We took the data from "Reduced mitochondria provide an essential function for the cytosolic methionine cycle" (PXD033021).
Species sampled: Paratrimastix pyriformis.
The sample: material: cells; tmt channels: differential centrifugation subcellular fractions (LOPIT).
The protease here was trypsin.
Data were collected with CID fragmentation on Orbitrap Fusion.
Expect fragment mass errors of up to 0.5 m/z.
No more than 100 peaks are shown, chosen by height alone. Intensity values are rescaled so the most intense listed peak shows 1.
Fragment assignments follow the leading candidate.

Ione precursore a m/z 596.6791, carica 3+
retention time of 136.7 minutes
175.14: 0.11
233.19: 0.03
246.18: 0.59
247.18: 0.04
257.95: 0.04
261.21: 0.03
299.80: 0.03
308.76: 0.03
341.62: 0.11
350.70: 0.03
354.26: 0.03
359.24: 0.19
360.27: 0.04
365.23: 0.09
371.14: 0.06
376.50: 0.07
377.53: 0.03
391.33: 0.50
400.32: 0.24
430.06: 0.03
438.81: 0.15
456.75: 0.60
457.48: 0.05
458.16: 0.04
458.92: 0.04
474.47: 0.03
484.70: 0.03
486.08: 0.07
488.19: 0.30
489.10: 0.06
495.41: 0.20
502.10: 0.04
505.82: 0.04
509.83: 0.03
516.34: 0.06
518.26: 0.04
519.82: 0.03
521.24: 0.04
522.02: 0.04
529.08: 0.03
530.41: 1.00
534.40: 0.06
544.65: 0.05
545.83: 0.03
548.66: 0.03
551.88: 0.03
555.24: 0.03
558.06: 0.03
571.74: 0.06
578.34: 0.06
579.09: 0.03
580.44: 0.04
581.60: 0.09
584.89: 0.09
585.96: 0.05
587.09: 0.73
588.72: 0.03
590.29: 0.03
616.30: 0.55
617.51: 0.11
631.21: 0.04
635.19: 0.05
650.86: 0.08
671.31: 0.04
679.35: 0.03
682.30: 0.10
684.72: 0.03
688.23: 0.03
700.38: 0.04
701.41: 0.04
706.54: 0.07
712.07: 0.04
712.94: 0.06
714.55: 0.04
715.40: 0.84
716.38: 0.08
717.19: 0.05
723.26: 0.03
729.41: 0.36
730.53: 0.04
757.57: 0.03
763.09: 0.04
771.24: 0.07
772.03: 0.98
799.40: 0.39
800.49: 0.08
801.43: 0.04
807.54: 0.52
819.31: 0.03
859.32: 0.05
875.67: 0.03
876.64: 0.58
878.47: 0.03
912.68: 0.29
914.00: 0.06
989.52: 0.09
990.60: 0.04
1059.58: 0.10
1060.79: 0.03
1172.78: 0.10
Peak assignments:
y1 175.14
y2 246.18
y3 359.24
y4 488.19
y5 616.30
y6 729.41
y6²⁺ 365.23
y7 876.64
y7²⁺ 438.81
y8 989.52
y8²⁺ 495.41
b5 700.38
b6 799.40
b6²⁺ 400.32
b7 912.68
b7²⁺ 456.75
b8 1059.58
b8²⁺ 530.41
b9 1172.78
b9²⁺ 587.09
b10²⁺ 650.86
b11²⁺ 715.40
b12²⁺ 772.03
b13²⁺ 807.54
b5-H2O 682.30
y3 M+1 360.27
y4 M+1 489.10
y6 M+1 730.53
b6 M+1 800.49
y8 M+1 990.60
Sequence: (+229.16)-TNGPTVLFLQELAR (confident, 99%)
PTMs: a TMT 6/10/11-plex tag on the N-terminus; Molecular formula: C78[13C]4H135N20[15N]O23; Calculated mass: 1787.0144 Da; Matched intensity: 73%; Bonds covered: 9 of 13; Protein match: Beta-alanine synthase (PAPYR_7641, A0ABQ8UCJ0); Residues: 146-159; Taxon: Paratrimastix pyriformis